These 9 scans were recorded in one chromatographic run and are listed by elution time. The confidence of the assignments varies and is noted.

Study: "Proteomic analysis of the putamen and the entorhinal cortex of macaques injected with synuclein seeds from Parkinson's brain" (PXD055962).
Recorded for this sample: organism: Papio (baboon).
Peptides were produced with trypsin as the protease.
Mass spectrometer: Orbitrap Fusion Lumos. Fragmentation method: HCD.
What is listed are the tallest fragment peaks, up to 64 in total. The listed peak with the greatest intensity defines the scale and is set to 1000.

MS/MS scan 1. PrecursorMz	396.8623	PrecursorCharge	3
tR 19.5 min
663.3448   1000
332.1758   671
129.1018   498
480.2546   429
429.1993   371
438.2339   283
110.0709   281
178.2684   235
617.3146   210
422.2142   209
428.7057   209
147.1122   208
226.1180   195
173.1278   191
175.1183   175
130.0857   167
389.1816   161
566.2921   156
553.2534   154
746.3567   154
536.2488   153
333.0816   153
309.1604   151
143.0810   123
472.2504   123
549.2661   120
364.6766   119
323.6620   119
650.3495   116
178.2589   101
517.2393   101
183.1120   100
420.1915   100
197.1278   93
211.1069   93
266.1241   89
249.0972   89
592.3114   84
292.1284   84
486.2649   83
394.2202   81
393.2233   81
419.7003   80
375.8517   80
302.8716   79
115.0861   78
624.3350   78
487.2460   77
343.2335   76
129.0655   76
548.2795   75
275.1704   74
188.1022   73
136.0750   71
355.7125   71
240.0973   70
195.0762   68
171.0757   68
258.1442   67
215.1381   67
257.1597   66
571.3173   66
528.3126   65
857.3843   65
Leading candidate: NTVQEHSAFR
ID confidence: 99%
Chemical formula: C50H77N17O17; Calculated mass: 1187.5683 Da; Matched intensity: 24%; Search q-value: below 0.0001; Observed mass: 1187.565 Da
Fragment ions: 110.0709 [immonium H]; 175.1183 [y1]; 188.1022 [a2]; 309.1604 [y5^2+]; 364.6766 [y6-H2O^2+]; 393.2233 [y3]; 428.7057 [y7-H2O^2+]; 429.1993 [y7-NH3^2+]; 480.2546 [y4]; 487.2460 [y8^2+]; 617.3146 [y5]; 746.3567 [y6]; 857.3843 [y7-NH3]

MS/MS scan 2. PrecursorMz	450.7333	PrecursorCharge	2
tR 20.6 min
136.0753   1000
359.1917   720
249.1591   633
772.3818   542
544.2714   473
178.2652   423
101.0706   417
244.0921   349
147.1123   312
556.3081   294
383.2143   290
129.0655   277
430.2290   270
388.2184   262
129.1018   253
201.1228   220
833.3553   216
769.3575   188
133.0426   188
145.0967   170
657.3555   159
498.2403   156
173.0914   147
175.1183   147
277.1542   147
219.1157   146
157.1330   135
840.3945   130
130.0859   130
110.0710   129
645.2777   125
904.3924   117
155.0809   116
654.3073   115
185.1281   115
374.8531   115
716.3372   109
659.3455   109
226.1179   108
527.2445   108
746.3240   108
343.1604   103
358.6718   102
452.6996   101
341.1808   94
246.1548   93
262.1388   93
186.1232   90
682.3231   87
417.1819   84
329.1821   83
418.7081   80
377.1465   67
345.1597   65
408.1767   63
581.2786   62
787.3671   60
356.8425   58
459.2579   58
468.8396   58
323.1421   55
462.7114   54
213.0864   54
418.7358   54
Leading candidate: LAC(cam)PAPSGK
ID confidence: 99%
Chemical formula: C38H65N11O12S; Calculated mass: 899.4535 Da; Matched intensity: 20%; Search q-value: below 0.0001; Observed mass: 899.452 Da
Fragment ions: 129.1018 [y1-H2O]; 130.0859 [y1-NH3]; 133.0426 [immonium C(cam)]; 147.1123 [y1]; 157.1330 [a2]; 185.1281 [b2]; 186.1232 [y2-H2O]; 345.1597 [b3]; 358.6718 [y7^2+]; 388.2184 [y4]; 459.2579 [y5]; 556.3081 [y6]; 716.3372 [y7]; 769.3575 [y8-H2O]; 787.3671 [y8]
Probable second peptide in the scan: YLATASTM(ox)DHAR [z=3] - 175.1183 [y1]; 246.1548 [y2]; 277.1542 [b2]; 383.2143 [y3]; 498.2403 [y4]; 645.2777 [y5]; 746.3240 [y6]; 833.3553 [y7]; 904.3924 [y8]

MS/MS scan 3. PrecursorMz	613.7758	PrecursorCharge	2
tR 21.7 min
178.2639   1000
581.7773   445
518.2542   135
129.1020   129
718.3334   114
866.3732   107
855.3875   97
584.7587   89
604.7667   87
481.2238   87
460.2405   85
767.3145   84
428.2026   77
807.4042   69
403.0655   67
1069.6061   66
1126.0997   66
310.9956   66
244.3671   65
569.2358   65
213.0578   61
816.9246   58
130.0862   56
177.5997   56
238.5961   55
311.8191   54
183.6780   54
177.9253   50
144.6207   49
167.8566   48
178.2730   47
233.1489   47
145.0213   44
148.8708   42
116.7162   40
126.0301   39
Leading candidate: (pyro)-QLM(ox)HSGNPSEK
ID confidence: 90%
Chemical formula: C50H79N15O19S; Calculated mass: 1225.5397 Da; Matched intensity: 31%; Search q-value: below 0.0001; Observed mass: 1225.537 Da
Fragment ions: 129.1020 [y1-H2O]; 130.0862 [y1-NH3]; 428.2026 [y8^2+]; 460.2405 [y4]; 581.7773 [precursor-CH4SO^2+]; 604.7667 [precursor-H2O^2+]; 718.3334 [y7]; 767.3145 [b7]; 855.3875 [y8]

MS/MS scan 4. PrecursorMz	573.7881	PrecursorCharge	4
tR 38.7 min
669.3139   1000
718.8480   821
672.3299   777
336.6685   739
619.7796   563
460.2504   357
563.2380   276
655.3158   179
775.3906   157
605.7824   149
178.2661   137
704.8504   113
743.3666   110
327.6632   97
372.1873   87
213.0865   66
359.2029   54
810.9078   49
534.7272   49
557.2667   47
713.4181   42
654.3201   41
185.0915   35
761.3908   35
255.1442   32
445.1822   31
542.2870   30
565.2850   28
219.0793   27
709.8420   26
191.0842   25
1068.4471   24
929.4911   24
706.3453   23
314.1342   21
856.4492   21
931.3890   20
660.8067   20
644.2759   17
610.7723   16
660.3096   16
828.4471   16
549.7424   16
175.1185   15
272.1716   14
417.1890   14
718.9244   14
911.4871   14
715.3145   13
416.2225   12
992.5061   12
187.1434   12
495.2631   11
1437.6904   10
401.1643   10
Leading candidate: SGYHQAASEHGLVVIAPDTSPR
ID confidence: 99%
Chemical formula: C99H154N30O33; Calculated mass: 2291.1295 Da; Matched intensity: 86%; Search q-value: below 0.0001; Observed mass: 2291.123 Da
Fragment ions: 175.1185 [y1]; 185.0915 [SP internal]; 213.0865 [PD internal]; 255.1442 [y2-NH3]; 272.1716 [y2]; 314.1342 [PDT internal]; 327.6632 [y6-H2O^2+]; 336.6685 [y6^2+]; 359.2029 [y3]; 372.1873 [y7^2+]; 401.1643 [PDTS internal]; 417.1890 [a4]; 445.1822 [b4]; 460.2504 [y4]; 534.7272 [b10^2+]; 557.2667 [y5-H2O]; 563.2380 [b11^2+]; 610.7723 [b12-H2O^2+]; 619.7796 [b12^2+]; 644.2759 [b6]; 654.3201 [y6-H2O]; 660.3096 [b13-H2O^2+]; 660.8067 [b13-NH3^2+]; 669.3139 [b13^2+]; 672.3299 [y6]; 709.8420 [b14-H2O^2+]; 715.3145 [b7]; 718.8480 [b14^2+]; 743.3666 [y7]; 775.3906 [b15^2+]; 810.9078 [b16^2+]; 856.4492 [y8]; 931.3890 [b9]; 1068.4471 [b10]

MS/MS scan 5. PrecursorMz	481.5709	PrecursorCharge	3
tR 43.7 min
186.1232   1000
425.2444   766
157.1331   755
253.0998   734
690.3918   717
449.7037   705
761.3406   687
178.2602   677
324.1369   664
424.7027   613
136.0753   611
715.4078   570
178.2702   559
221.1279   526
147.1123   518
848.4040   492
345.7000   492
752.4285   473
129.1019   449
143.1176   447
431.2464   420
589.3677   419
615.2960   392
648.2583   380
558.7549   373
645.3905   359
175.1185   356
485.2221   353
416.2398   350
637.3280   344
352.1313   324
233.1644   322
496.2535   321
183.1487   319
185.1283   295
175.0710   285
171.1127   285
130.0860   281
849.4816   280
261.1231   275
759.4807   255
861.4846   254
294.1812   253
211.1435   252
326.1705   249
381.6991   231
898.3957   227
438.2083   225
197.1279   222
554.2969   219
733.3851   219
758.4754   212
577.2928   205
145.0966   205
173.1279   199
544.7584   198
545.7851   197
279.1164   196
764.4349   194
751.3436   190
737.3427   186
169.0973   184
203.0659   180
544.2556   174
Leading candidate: NVLFAHLDDNER
ID confidence: 99%
Chemical formula: C62H95N19O21; Calculated mass: 1441.6950 Da; Matched intensity: 18%; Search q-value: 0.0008; Observed mass: 1441.691 Da
Fragment ions: 175.1185 [y1]; 186.1232 [a2]; 449.7037 [y7^2+]; 485.2221 [y8^2+]; 558.7549 [y9^2+]; 615.2960 [y10^2+]; 648.2583 [y5]; 761.3406 [y6]; 898.3957 [y7]

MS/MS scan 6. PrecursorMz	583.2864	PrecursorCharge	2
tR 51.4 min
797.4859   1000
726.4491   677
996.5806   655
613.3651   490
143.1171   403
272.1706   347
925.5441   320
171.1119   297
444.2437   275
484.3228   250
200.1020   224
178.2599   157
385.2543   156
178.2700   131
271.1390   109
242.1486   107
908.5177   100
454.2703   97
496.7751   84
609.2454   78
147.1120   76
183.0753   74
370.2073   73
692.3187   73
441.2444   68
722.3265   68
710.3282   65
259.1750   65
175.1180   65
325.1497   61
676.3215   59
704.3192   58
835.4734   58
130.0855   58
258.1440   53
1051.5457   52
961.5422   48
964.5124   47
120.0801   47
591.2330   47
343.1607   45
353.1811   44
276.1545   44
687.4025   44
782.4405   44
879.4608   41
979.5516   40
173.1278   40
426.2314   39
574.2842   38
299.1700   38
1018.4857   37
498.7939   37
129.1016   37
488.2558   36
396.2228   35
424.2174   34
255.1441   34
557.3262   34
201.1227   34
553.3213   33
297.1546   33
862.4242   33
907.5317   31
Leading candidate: LANAAGFNMEK
ID confidence: 90%
Chemical formula: C50H80N14O16S; Calculated mass: 1164.5597 Da; Matched intensity: 8%; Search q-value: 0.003; Observed mass: 1164.558 Da
Fragment ions: 120.0801 [immonium F]; 129.1016 [y1-H2O]; 130.0855 [y1-NH3]; 147.1120 [y1]; 258.1440 [y2-H2O]; 276.1545 [y2]; 299.1700 [b3]; 353.1811 [b4-NH3]; 370.2073 [b4]; 424.2174 [b5-NH3]; 441.2444 [b5]; 574.2842 [precursor-H2O^2+]
Probable second peptide in the scan: AVAQALEVIPR [z=2] - 171.1119 [b2]; 175.1180 [y1]; 242.1486 [b3]; 272.1706 [y2]; 385.2543 [y3]; 484.3228 [y4]; 613.3651 [y5]; 726.4491 [y6]; 782.4405 [b8]; 797.4859 [y7]; 925.5441 [y8]; 996.5806 [y9]

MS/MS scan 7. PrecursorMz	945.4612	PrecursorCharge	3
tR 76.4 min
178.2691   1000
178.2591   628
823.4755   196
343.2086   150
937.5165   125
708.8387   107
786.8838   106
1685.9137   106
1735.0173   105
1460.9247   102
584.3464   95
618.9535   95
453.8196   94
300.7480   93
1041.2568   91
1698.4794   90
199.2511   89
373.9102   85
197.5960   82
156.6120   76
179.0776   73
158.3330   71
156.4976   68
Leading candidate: SVTDYDFAPFLNSSPQQNPAAQIPAR
ID confidence: 60%
Alternative assignments: anything else (prob. 40%)
Observed mass: 2833.362 Da
Fragment ions: 343.2086 [y3]; 584.3464 [y5]; 823.4755 [y8]; 937.5165 [y9]

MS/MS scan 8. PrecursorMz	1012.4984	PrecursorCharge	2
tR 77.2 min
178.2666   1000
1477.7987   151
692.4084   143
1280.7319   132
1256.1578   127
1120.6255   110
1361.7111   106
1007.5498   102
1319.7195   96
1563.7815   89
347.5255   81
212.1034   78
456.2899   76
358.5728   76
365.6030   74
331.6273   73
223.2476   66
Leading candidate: DSQSEGTAQLDSIGFSIIR
ID confidence: 90%
Chemical formula: C85H138N24O33; Calculated mass: 2022.9858 Da; Matched intensity: 23%; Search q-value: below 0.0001; Observed mass: 2022.982 Da
Fragment ions: 692.4084 [y6]; 1007.5498 [y9]; 1120.6255 [y10]; 1319.7195 [y12]; 1477.7987 [y14]

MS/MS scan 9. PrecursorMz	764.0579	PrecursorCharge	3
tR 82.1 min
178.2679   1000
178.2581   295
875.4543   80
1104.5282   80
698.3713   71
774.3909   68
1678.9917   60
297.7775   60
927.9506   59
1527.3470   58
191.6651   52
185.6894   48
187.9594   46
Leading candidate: VLGEEISFPLTGC(cam)LGQVVEDK
ID confidence: 60%
Alternative assignments: anything else (prob. 40%)
Observed mass: 2289.152 Da
Fragment ions: 774.3909 [y7]; 875.4543 [b8]; 1104.5282 [y10]